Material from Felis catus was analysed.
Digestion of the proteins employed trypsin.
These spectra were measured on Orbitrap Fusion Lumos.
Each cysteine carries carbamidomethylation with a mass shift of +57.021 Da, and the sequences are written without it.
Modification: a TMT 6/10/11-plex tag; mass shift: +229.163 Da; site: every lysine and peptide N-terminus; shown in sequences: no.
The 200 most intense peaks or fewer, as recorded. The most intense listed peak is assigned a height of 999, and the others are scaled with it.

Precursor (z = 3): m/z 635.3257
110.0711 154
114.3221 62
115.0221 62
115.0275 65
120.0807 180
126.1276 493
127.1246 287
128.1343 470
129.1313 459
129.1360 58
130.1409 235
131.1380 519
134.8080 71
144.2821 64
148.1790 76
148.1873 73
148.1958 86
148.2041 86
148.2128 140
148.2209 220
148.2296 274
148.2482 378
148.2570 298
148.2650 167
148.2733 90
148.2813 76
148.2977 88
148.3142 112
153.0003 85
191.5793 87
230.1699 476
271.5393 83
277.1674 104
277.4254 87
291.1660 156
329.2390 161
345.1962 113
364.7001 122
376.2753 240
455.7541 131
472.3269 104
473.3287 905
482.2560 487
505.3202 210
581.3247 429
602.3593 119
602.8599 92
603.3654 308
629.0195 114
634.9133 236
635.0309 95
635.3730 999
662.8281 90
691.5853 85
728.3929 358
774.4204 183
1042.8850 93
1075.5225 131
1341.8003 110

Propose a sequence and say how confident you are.
DHVFLCEGEDPK
ID confidence: very high

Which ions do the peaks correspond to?
  110.0711 immonium H
  120.0807 immonium F
  126.1276 tag reporter
  127.1246 tag reporter
  128.1343 tag reporter
  129.1313 tag reporter
  129.1360 tag reporter
  130.1409 tag reporter
  131.1380 tag reporter
  230.1699 tag ion
  291.1660 b3^2+
  345.1962 b1
  364.7001 b4^2+
  376.2753 y1
  473.3287 y2
  482.2560 b2
  581.3247 b3
  728.3929 b4
  774.4204 y5

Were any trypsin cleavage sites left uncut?
No missed sites.

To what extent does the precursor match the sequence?
Theory gives m/z 635.3257; the error is then +0.1 ppm.

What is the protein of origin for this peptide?
Jupiter microtubule associated homolog 2 (JPT2, A0ABI7WC84), residues 113 to 124.

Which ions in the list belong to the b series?
b1, b2, b3 and b4.